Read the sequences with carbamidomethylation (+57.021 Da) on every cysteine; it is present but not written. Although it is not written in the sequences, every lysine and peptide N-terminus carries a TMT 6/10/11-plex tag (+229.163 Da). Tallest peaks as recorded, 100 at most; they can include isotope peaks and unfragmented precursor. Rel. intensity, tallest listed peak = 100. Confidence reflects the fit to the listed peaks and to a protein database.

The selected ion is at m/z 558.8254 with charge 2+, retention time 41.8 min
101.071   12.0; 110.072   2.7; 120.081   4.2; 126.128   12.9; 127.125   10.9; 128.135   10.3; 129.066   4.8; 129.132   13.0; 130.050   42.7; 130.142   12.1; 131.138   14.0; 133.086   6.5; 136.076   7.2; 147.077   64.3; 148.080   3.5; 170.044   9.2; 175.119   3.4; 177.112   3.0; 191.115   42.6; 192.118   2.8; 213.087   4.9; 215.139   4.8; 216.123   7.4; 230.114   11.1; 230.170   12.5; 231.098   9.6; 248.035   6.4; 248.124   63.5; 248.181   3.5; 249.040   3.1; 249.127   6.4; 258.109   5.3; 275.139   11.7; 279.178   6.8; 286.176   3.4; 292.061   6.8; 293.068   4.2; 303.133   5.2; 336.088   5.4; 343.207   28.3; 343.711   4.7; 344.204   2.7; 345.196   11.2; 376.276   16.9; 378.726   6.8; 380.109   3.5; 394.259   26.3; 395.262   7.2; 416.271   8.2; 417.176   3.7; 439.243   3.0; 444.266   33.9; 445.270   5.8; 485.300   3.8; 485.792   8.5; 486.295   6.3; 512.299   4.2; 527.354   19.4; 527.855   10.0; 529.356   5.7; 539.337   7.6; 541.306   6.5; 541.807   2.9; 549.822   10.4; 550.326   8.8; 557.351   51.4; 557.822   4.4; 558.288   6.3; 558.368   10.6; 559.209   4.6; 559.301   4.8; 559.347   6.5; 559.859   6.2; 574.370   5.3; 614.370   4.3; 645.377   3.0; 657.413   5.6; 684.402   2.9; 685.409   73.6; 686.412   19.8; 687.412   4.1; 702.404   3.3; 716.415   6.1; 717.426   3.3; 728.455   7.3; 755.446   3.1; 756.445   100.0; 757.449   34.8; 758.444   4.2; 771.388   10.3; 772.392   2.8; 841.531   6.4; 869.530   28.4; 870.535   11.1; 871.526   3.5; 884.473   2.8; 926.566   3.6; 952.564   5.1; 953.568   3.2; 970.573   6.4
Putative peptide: DVIQALTQ
Probability correct: 99%
Molecular formula: C46[13C]4H86N11[15N]O16
Precursor error: -2.4 ppm
Explained intensity: 57%
Bonds covered: 6 of 7
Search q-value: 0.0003
Protein: AP-3 complex subunit beta-2 (Ap3b2, Q9JME5)
Organism: Mus musculus
Observed mass: 1115.636 Da
Assigned peaks: 101.071 -> imm Q, 126.128 -> reporter, 127.125 -> reporter, 128.135 -> reporter, 129.066 -> y1-H2O, 129.132 -> reporter, 130.142 -> reporter, 131.138 -> reporter, 147.077 -> y1, 148.080 -> y1 M+1, 215.139 -> LT internal, 230.114 -> y2-H2O, 230.170 -> whole tag, 231.098 -> y2-NH3, 248.124 -> y2, 249.127 -> y2 M+1, 286.176 -> ALT internal, 345.196 -> b1, 416.271 -> a2, 444.266 -> b2, 445.270 -> b2 M+1, 529.356 -> a3, 539.337 -> b3-H2O, 549.822 -> parent-H2O++, 550.326 -> parent-H2O++ M+1, 657.413 -> a4, 685.409 -> b4, 686.412 -> b4 M+1, 687.412 -> b4 M+2, 728.455 -> a5, 756.445 -> b5, 757.449 -> b5 M+1, 841.531 -> a6, 869.530 -> b6, 870.535 -> b6 M+1, 952.564 -> b7-H2O, 953.568 -> b7-H2O M+1, 970.573 -> b7

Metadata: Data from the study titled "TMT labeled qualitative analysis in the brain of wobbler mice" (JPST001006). The biological material was derived from Mus musculus. Digestion: trypsin. The instrument was Q Exactive.